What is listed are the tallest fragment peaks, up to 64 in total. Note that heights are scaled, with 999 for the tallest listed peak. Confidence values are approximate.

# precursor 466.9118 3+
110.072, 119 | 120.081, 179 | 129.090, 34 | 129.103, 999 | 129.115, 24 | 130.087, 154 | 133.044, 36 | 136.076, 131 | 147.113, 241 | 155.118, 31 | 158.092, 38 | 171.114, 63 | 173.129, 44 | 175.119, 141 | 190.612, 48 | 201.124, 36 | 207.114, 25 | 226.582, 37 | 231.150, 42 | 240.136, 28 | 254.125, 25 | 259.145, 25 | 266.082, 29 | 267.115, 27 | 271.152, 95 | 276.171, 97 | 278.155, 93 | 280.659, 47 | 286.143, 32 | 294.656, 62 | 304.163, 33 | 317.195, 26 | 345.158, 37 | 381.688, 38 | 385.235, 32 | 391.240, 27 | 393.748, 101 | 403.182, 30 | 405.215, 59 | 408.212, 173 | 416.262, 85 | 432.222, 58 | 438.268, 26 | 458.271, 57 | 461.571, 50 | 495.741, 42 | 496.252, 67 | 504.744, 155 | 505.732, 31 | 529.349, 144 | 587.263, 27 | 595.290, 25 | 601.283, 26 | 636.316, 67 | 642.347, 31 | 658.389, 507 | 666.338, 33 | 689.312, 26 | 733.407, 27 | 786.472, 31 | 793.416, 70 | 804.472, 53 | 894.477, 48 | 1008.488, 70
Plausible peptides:
  NRHPTSSLDIMK, near certain
Mods: none | Theoretical neutral mass: 1397.7085 Da | Share of listed intensity explained: 47% | Backbone bonds with an ion: 6 of 11 | Precursor neutral mass: 1397.714 Da
Peak assignments: 129.103 y1-H2O+; 147.113 y1+; 408.212 b3+; 504.744 b9++; 130.087 y1-NH3+; 110.072 immonium H; 271.152 b2+; 278.155 y2+; 793.416 y7+; 1008.488 b9+; 294.656 b5-H2O++; 495.741 b9-H2O++; 381.688 b7-H2O++; 286.143 PTS internal; 403.182 SSLD internal; 391.240 y3+; 601.283 PTSSLD internal; 254.125 b2-NH3+; 129.115 immonium R
Probable second peptide in the scan: FKEIVAAR [z=2] - 175.119 y1+; 276.171 b2+; 317.195 y3+; 405.215 b3+; 416.262 y4+; 529.349 y5+; 658.389 y6+

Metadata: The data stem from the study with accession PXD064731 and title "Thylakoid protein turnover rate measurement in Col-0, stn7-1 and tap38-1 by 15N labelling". The biological material was derived from Arabidopsis thaliana. The sample: strain: Col-0; genotype: wild type; treatment: 15N metabolic labelling. Proteins were digested with trypsin. Fragmentation was carried out by HCD, with Orbitrap Exploris 240 as the instrument.